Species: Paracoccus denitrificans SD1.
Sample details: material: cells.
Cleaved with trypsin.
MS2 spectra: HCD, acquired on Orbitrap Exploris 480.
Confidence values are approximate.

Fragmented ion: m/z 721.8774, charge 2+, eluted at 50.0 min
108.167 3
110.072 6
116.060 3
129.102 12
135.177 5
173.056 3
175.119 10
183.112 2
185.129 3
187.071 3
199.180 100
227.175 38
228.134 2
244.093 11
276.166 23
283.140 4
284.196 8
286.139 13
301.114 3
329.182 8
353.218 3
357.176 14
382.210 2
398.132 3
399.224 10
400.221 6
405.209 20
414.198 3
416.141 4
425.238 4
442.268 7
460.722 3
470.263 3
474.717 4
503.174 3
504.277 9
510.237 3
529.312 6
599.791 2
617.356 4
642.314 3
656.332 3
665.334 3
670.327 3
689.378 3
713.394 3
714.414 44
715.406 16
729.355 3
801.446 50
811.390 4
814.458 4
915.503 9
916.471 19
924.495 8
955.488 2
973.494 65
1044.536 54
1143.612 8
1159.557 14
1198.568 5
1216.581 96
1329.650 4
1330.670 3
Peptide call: LLGDAGDSPLVETR, 0.99
Mods: none
Error: -0.7 ppm
Cleavages seen: 13 of 13
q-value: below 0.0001
Protein match: MltA-interacting MipA family protein (Pden_1748, A1B2V1)
Residues: 212-225
Species: Paracoccus denitrificans
Observed mass: 1441.740 Da
Assignments: 173.056: int. GD, 175.119: y1+, 187.071: int. DA, 199.180: a2+, 227.175: b2+, 244.093: int. GDA, 276.166: y2+, 284.196: b3+, 286.139: int. LGD, 301.114: int. GDAG, 357.176: int. LGDA, 399.224: b4+, 405.209: y3+, 442.268: a5+, 470.263: b5+, 504.277: y4+, 599.791: y12-H2O++, 617.356: y5+, 642.314: b7+, 656.332: y13-H2O++, 665.334: y13++, 714.414: y6+, 801.446: y7+, 916.471: y8+, 955.488: y9-H2O+, 973.494: y9+, 1044.536: y10+, 1159.557: y11+, 1198.568: y12-H2O+, 1216.581: y12+